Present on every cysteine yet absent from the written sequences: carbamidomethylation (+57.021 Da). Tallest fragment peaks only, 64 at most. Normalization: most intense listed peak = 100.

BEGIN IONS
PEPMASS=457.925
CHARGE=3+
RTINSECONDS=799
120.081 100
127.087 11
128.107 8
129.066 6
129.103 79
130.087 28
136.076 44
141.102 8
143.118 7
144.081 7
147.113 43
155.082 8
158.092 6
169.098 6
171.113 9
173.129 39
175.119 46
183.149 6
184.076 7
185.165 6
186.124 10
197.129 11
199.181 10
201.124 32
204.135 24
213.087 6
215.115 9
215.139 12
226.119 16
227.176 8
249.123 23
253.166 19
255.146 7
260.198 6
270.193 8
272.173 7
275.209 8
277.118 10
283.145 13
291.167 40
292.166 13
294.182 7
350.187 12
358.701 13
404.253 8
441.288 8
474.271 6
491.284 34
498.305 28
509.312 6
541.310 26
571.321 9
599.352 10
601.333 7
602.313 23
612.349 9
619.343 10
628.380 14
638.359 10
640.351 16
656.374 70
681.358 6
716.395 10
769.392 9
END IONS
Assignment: LRLDTGPQSLSGK (confidence 0.99)
Modifications: none
Chemical formula: C58H102N18O20
Bond coverage: 10 of 12
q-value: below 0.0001
Residues whose order the peaks leave open: L1-R2, L3-D4
Matched peaks:
- 127.09: b2-NH3^2
- 129.10: y1-H2O
- 130.09: y1-NH3
- 147.11: y1
- 186.12: y2-H2O
- 204.14: y2
- 253.17: b2-NH3
- 270.19: b2
- 291.17: y3
- 350.19: y7-NH3^2
- 358.70: y7^2
- 404.25: y4
- 491.28: y5
- 498.31: b4
- 541.31: b10^2
- 599.35: b5
- 601.33: y6-H2O
- 602.31: y6-NH3
- 619.34: y6
- 628.38: a6
- 638.36: b6-H2O
- 656.37: b6
- 716.40: y7

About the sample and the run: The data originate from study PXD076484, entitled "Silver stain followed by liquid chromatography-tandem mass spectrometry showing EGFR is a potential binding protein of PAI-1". This sample is of Homo sapiens origin. The sample: strain: Panc-1; material: pancreatic ductal adenocarcinoma cells; treatment: pull-down with bait Flag-PAI-1; extract: anti-Flag immunoprecipitate. Digestion was done with trypsin. Instrument = Q Exactive Plus; fragmentation = HCD.